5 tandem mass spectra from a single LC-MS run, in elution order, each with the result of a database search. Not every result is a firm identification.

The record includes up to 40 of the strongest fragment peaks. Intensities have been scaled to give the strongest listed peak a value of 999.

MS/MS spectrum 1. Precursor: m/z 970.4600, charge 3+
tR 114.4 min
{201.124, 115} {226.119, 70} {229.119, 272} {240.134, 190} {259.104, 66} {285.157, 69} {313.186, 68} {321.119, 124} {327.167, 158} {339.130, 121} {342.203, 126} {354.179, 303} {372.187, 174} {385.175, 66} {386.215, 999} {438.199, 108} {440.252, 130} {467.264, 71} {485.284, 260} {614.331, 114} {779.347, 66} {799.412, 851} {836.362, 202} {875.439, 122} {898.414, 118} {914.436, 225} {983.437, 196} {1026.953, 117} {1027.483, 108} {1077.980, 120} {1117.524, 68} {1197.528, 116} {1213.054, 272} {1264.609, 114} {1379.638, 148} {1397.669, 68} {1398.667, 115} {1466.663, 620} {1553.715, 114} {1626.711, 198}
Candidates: {"LGNSIGTLTAHDRDEENTAN[+0.9840]SFLNYR": "good"}
Bonds covered: 6 of 25
Fragment matches: 259.104 is int. GNS; 285.157 is b3; 354.179 is b4-H2O; 372.187 is b4; 467.264 is b5-H2O; 799.412 is y6; 914.436 is y7; 1026.953 is y17++; 1213.054 is y21++

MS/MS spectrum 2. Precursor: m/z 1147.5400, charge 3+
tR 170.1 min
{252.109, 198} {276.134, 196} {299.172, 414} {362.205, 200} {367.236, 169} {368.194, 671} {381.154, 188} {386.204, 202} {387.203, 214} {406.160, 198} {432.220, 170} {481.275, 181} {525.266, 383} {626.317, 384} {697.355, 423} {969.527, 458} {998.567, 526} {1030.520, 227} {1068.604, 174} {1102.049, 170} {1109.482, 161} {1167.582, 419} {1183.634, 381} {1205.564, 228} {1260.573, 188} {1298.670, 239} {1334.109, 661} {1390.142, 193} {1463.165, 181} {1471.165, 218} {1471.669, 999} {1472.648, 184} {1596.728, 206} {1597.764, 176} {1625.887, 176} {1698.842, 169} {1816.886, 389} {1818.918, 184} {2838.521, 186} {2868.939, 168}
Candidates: {"GLQSIFQEQGMAESVHTWQDHGYLATYTNK at M+1": "tentative", "GLQSIFQEQGMAESVHTWQ[+0.9840]DHGYLATYTNK": "speculative", "GLQSIFQEQ[+0.9840]GMAESVHTWQDHGYLATYTNK": "speculative"}
Fragment matches, taking the likeliest candidate: 299.172 is b3; 362.205 is y3; 368.194 is b4-H2O; 381.154 is int. QDH; 386.204 is b4; 481.275 is b5-H2O; 525.266 is y4; 626.317 is y5; 697.355 is y6; 1030.520 is y9; 1167.582 is y10; 1205.564 is b21++; 1260.573 is y22-NH3++; 1471.165 is y25++; 1471.669 is y25++ 13C; 1596.728 is y13

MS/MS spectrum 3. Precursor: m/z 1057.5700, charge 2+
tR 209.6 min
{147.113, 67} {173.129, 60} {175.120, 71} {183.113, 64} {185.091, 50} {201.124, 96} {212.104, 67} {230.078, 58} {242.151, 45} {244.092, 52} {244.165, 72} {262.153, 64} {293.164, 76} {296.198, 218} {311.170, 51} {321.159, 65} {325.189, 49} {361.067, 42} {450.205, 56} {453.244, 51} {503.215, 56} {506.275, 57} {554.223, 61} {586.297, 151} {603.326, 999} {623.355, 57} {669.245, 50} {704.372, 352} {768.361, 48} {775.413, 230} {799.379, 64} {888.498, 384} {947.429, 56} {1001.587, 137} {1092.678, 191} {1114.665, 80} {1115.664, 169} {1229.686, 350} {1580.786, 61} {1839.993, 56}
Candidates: {"LSIQDNNVDLILATPPFSR at M+1": "good"}
Bonds covered: 11 of 18
Fragment matches: 173.129 is a2; 175.120 is y1; 183.113 is b2-H2O; 201.124 is b2; 230.078 is int. DN; 242.151 is int. IQ; 244.092 is int. QD; 262.153 is y2; 296.198 is b3-H2O; 506.275 is y4; 586.297 is y5-NH3; 603.326 is y5; 704.372 is y6; 768.361 is b7-NH3; 775.413 is y7; 888.498 is y8; 1001.587 is y9; 1114.665 is y10; 1115.664 is y10 13C; 1229.686 is y11

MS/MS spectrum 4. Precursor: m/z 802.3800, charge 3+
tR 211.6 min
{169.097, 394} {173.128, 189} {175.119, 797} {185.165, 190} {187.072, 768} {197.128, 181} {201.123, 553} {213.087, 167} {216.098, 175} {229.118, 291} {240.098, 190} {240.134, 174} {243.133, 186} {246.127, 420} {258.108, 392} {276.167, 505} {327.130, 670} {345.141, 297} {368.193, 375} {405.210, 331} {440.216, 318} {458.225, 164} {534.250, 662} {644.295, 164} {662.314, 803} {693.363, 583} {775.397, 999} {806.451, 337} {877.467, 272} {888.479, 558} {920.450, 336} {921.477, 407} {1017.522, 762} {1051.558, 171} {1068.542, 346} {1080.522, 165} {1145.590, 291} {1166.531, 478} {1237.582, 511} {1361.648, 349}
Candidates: {"DAASLESQLQ[+0.9840]DTQELLQEETR": "tentative", "DAASLESQ[+0.9840]LQDTQELLQEETR": "tentative", "DAASLESQLQDTQELLQEETR at M+1": "speculative"}
Fragment matches, taking the likeliest candidate: 173.128 is int. SL-CO; 175.119 is y1; 187.072 is b2; 201.123 is int. SL; 216.098 is int. SQ; 240.098 is b3-H2O; 243.133 is int. LE; 258.108 is b3; 276.167 is y2; 327.130 is b4-H2O; 345.141 is b4; 405.210 is y3; 440.216 is b5-H2O; 458.225 is b5; 534.250 is y4; 644.295 is y5-H2O; 662.314 is y5; 775.397 is y6; 888.479 is y7; 1017.522 is y8; 1145.590 is y9; 1361.648 is y11

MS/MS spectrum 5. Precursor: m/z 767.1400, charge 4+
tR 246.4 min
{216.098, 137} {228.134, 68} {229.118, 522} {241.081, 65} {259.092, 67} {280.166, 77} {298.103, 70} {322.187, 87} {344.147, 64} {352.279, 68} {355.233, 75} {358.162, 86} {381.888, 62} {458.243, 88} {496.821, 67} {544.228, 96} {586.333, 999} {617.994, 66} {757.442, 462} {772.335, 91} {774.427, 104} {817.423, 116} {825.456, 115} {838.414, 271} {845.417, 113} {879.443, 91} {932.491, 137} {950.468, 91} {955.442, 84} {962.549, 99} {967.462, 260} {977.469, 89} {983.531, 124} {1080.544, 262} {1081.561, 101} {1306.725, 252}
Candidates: {"VEEVEDAISQTSQTLQLLIEHDPVSQR at M+1": "tentative", "VEEVEDAISQ[+0.9840]TSQTLQLLIEHDPVSQR": "speculative", "VEEVEDAISQTSQ[+0.9840]TLQLLIEHDPVSQR": "speculative", "VEEVEDAISQTSQTLQ[+0.9840]LLIEHDPVSQR": "speculative"}
Fragment matches, taking the likeliest candidate: 216.098 is int. SQ; 229.118 is b2; 241.081 is int. EE-H2O; 259.092 is int. EE; 344.147 is int. VED; 355.233 is int. LQL; 358.162 is b3; 586.333 is y5; 772.335 is b7; 774.427 is y13++; 838.414 is y7; 932.491 is y16++; 967.462 is y8; 1080.544 is y9; 1081.561 is y19-H2O++; 1306.725 is y11

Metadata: Species sampled: Homo sapiens. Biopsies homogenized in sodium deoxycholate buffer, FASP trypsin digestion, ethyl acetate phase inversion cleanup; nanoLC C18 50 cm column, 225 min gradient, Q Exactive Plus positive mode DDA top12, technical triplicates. Recorded for this sample: material: colon mucosa biopsy (sigmoid); clinical group: healthy control; method: nanoLC C18, Q Exactive Plus, positive DDA, label-free. The peptides come from proteins digested with trypsin. Fragmentation was carried out by HCD.